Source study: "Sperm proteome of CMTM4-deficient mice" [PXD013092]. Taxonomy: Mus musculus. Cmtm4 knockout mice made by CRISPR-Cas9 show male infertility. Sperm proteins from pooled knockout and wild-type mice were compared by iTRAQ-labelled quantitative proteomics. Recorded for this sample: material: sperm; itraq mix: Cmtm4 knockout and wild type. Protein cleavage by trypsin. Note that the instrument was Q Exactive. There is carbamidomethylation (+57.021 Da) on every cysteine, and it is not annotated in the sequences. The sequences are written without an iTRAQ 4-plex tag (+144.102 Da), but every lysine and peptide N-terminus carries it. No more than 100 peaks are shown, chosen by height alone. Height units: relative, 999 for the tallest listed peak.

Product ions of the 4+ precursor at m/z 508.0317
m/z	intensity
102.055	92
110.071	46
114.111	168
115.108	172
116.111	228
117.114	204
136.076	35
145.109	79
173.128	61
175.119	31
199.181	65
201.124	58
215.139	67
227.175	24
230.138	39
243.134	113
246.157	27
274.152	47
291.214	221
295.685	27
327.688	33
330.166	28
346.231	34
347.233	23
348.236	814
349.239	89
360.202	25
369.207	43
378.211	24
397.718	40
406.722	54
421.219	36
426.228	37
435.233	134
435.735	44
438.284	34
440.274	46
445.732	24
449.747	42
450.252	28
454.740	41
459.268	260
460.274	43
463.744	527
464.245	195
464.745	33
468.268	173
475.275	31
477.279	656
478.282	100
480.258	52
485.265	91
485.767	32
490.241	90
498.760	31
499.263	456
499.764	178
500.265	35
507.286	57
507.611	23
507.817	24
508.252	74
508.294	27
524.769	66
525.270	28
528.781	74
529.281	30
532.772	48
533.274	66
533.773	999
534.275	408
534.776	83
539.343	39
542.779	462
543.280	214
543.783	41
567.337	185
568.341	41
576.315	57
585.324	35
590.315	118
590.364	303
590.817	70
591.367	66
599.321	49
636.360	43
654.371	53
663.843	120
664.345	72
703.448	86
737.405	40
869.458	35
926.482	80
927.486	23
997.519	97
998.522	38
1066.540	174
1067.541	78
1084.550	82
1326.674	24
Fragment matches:
y(1) +K	291.214
y(2) +G	348.236
y(3) +E	477.279
y(4) +L	590.364
y(4)^2	295.685
y(5) +L	703.448
b(3) +VSH	468.268
b(4) +V	567.337
b(5) +S	654.371
b(5)^2	327.688
b(6)^2 +T	378.211
b(7)^2 +G	406.722
b(8) +G	869.458
b(8)^2	435.233
b(9) +G	926.482
b(9)^2	463.744
b(10) +A	997.519
b(10)^2	499.263
b(11) +S	1084.550
b(11)^2	542.779
b(12)^2 +L	599.321
b(13) +E	1326.674
b(13)^2	663.843
y(3)-H2O	459.268
y(3)-H2O^2	230.138
b(5)-H2O	636.360
b(6)-H2O	737.405
b(6)-H2O^2	369.207
b(7)-H2O^2	397.718
b(8)-H2O^2	426.228
b(9)-H2O^2	454.740
b(11)-H2O	1066.540
b(11)-H2O^2	533.773
b(12)-H2O^2	590.315
a(3)	440.274
a(4)	539.343
int. SL-CO	173.128
int. LL-CO	199.181
int. SL	201.124
int. LE-CO	215.139
int. LL	227.175
int. LE	243.134
int. SLE	330.166
immonium E	102.055
immonium H	110.071
intact tag	145.109
tag reporter	114.111
tag reporter	115.108
tag reporter	116.111
tag reporter	117.114
y(2) iso1	349.239
b(8)^2 iso1	435.735
y(3)-H2O iso1	460.274
b(9)^2 iso1	464.245
b(9)^2 iso2	464.745
y(3) iso1	478.282
b(10)^2 iso1	499.764
b(10)^2 iso2	500.265
b(11)-H2O^2 iso1	534.275
b(11)-H2O^2 iso2	534.776
b(11)^2 iso1	543.280
b(11)^2 iso2	543.783
b(4) iso1	568.341
b(12)-H2O^2 iso1	590.817
y(4) iso1	591.367
b(13)^2 iso1	664.345
b(9) iso1	927.486
b(10) iso1	998.522
b(11)-H2O iso1	1067.541
Proposed sequence: VSHVSTGGGASLELLEGK [0.99]
Chemical formula: C82[13C]6H149N23[15N]2O29; Calculated mass: 2028.1095 Da; Mass error: -5.8 ppm; Matched intensity: 88%; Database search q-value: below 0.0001